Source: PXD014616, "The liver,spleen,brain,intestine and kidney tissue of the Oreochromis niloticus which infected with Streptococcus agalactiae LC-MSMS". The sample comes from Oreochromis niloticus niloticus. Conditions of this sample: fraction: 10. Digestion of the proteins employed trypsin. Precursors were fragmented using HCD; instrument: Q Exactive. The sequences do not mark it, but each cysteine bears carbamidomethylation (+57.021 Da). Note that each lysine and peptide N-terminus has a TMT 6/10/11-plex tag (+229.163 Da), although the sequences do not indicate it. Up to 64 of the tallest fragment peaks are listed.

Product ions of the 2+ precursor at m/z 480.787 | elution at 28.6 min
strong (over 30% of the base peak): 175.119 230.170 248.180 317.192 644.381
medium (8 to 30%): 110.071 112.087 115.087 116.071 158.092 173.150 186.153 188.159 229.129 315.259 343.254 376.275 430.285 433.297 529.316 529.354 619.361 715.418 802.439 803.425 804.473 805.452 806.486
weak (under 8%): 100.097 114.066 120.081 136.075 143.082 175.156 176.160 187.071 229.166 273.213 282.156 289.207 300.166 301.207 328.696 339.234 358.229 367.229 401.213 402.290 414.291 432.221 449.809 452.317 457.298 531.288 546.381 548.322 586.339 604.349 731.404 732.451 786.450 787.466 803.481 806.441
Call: VTVDAAR (50%); or SIVDAAR (5%); or anything else (45%)
More than one peptide fits the precursor and some of the fragments.
Measured neutral mass: 959.559 Da
Ion assignments (best match):
112.087	imm. R-NH3
158.092	y1-NH3
175.119	y1
229.129	y2-NH3
230.170	cleaved tag
300.166	y3-NH3
317.192	y3
402.290	a2
430.285	b2
432.221	y4
529.354	b3
531.288	y5
644.381	b4
715.418	b5
786.450	b6